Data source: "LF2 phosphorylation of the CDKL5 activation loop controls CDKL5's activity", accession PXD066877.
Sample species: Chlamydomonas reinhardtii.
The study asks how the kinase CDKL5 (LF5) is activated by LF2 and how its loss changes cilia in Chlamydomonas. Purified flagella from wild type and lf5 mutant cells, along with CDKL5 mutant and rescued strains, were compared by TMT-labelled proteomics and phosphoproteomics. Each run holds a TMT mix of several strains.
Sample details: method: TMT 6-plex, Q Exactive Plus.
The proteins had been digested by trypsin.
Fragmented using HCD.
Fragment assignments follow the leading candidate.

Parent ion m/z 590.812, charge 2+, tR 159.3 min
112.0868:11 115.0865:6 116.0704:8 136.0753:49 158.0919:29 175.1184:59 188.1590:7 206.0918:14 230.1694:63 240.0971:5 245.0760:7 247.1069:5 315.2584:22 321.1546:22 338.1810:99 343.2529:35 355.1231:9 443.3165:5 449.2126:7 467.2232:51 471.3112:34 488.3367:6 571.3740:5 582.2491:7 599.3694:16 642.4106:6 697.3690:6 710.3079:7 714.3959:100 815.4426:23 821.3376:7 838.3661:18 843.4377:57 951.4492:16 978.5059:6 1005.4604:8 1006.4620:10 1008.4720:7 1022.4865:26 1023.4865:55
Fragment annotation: [(175.1184, "y1 +R"), (338.1810, "y2 +Y"), (467.2232, "y3 +E"), (582.2491, "y4 +D"), (710.3079, "y5 +Q"), (838.3661, "y6 +Q"), (343.2529, "b1 +[TMT6plex]-L"), (471.3112, "b2 +Q"), (599.3694, "b3 +Q"), (714.3959, "b4 +D"), (843.4377, "b5 +E"), (158.0919, "y1-NH3"), (321.1546, "y2-NH3"), (449.2126, "y3-H2O"), (821.3376, "y6-NH3"), (697.3690, "b4-NH3"), (315.2584, "a1"), (443.3165, "a2"), (571.3740, "a3"), (815.4426, "a5"), (245.0760, "int DE"), (112.0868, "immonium R-NH3"), (136.0753, "immonium Y"), (230.1694, "tag ion")]
ID: [TMT6plex]-LQQDEYR
Probability: 99%
Other candidates: none close
Mods: a TMT 6/10/11-plex tag on the N-terminus
Theoretical neutral mass: 1179.6087 Da
Matched intensity: 79%
Bond coverage: 6 of 6
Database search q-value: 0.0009
Protein: Dynein regulatory complex subunit 4 (DRC4, Q7XJ96)
Neutral mass: 1179.609 Da
Order not shown by the fragments: none